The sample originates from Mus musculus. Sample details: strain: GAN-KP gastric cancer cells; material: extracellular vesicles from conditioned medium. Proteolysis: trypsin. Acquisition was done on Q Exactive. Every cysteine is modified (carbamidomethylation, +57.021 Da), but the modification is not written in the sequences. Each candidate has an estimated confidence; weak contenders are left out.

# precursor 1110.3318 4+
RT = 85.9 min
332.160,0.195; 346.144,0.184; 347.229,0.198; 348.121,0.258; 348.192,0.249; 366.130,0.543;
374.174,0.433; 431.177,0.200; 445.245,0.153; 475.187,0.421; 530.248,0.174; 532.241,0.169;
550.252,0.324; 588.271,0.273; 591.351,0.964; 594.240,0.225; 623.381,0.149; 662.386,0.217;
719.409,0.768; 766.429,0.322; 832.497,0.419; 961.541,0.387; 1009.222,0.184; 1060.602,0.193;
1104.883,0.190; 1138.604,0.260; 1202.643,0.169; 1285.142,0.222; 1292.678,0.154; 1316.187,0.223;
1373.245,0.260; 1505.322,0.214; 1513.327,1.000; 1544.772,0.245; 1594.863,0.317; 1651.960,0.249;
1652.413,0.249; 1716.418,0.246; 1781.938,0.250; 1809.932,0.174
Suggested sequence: ALYSDIDVMELYPALLVEKPRPDAIFGETMVELGAPFSLK, 0.90
Theoretical neutral mass: 4437.2892 Da
Precursor error: +2.0 ppm
Intensity explained: 70%
Bonds covered: 14 of 39
Organism: Mus musculus
Interpreted peaks: 332.160: internal YPA; 346.144: internal DVM; 347.229: y3; 348.121: internal YSD-H2O; 348.192: b3; 366.130: internal YSD; 374.174: internal MEL; 431.177: internal SDID; 445.245: internal LYPA; 475.187: internal DVME; 532.241: b5-H2O; 550.252: b5; 591.351: y5; 623.381: internal PALLVE; 662.386: y6; 719.409: y7; 832.497: y8; 961.541: y9; 1009.222: y28^3; 1060.602: y10; 1292.678: y12; 1316.187: y24^2; 1513.327: y28^2; 1594.863: y29^2; 1809.932: y17